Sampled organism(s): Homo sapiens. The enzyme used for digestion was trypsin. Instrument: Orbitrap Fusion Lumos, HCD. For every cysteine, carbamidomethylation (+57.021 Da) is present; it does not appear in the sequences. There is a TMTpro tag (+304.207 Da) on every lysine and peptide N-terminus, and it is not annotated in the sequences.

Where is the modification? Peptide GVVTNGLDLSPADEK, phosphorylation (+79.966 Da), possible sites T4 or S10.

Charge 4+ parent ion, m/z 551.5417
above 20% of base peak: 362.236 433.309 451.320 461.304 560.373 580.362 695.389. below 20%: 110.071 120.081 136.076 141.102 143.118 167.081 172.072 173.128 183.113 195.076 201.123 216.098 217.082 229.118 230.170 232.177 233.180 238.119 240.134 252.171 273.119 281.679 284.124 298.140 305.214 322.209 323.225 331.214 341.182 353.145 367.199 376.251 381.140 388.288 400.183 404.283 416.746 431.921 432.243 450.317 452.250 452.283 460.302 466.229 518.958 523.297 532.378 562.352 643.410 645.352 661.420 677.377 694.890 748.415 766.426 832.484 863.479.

The ion evidence from b4 at 661.420 and b6 at 832.484 matches a modified S10 and not a modification on T4. The residue carrying it is S10: GVVTNGLDLS[+79.9663]PADEK.

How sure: confident
Annotated peaks:
int(NG): 172.072
int(VT-CO): 173.128
int(VT-H2O): 183.113
int(VT): 201.123
int(TN): 216.098
int(LD): 229.118
int(TNG): 273.119
y2-H2O 2+: 281.679
int(PAD): 284.124
intact tag: 305.214
b1: 362.236
int(NGLD): 400.183
y5 2+: 432.243
a2: 433.309
y1: 451.320
b2: 461.304
y7-H3PO4 2+: 523.297
a3: 532.378
b3: 560.373
y2-H2O: 562.352
y2: 580.362
b4-H2O: 643.410
b4: 661.420
y3-H2O: 677.377
y3: 695.389
y4-H2O: 748.415
y4: 766.426
b6: 832.484
y5: 863.479